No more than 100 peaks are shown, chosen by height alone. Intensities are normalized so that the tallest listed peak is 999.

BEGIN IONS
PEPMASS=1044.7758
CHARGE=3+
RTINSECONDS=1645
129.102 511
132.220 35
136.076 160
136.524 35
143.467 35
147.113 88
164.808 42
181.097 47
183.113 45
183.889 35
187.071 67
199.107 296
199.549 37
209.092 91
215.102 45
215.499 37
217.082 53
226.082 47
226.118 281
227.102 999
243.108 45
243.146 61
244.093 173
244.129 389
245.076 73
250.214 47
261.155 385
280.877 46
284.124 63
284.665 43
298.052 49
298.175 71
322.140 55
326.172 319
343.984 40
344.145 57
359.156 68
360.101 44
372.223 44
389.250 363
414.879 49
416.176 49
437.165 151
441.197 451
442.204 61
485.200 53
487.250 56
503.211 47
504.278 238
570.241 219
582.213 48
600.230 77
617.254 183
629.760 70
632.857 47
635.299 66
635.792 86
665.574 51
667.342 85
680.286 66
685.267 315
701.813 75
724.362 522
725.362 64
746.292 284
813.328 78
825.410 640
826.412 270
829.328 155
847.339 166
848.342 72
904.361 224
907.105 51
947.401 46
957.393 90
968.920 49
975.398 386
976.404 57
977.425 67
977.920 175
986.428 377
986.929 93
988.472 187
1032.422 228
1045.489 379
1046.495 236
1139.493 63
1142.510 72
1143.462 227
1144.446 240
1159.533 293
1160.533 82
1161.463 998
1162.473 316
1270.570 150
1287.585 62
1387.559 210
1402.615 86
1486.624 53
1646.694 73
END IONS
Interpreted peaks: y1 +K at 147.113, y2 +N at 261.155, y3 +K at 389.250, y4 +D at 504.278, y5 +Y at 667.342, y6 +G at 724.362, y7 +T at 825.410, y8 +Y at 988.472, y10 +NG at 1159.533, y11 +Q at 1287.585, y12 +D at 1402.615, y12++ at 701.813, y14 +DE at 1646.694, y17++ +PEV at 986.428, b2 +KD at 244.129, b3 +D at 359.156, b5 +SG at 503.211, b6 +N at 617.254, b7 +E at 746.292, b8 +T at 847.339, b9 +G at 904.361, b10 +A at 975.398, b11 +G at 1032.422, b12 +E at 1161.463, b13++ +P at 629.760, b14 +E at 1387.559, b15 +V at 1486.624, y1-H2O at 129.102, y2-H2O at 243.146, y3-NH3 at 372.223, y4-NH3 at 487.250, y10-NH3 at 1142.510, y11-NH3 at 1270.570, y11-H2O++ at 635.299, y11-NH3++ at 635.792, y17-H2O++ at 977.425, y17-NH3++ at 977.920, b2-H2O at 226.118, b2-NH3 at 227.102, b5-H2O at 485.200, b6-NH3 at 600.230, b8-H2O at 829.328, b10-H2O at 957.393, b12-H2O at 1143.462, b12-NH3 at 1144.446, a10 at 947.401, GE internal at 187.071, VD internal at 215.102, DE-CO internal at 217.082, NE-H2O internal at 226.082, QN internal at 243.108, NE internal at 244.093, DE internal at 245.076, GEP internal at 284.124, GYT internal at 322.140, PEV internal at 326.172, EVD internal at 344.145, DED internal at 360.101, TGYD internal at 437.165, PEVD internal at 441.197, PEVDE internal at 570.241, PEVDED internal at 685.267, immonium Y at 136.076, PEVD internal M+1 at 442.204, y6 M+1 at 725.362, y7 M+1 at 826.412, b8 M+1 at 848.342, b10 M+1 at 976.404, y17++ M+1 at 986.929, y10 M+1 at 1160.533, b12 M+1 at 1162.473
What it could be:
1) KDDSGNETGAGEPEVDEDQNGYTGYDKNK	very high, 99%
Modifications: none
Measured neutral mass: 3131.306 Da

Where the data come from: Enzymatic digestion was performed using trypsin. The mass spectrometer used for acquisition was Orbitrap Fusion.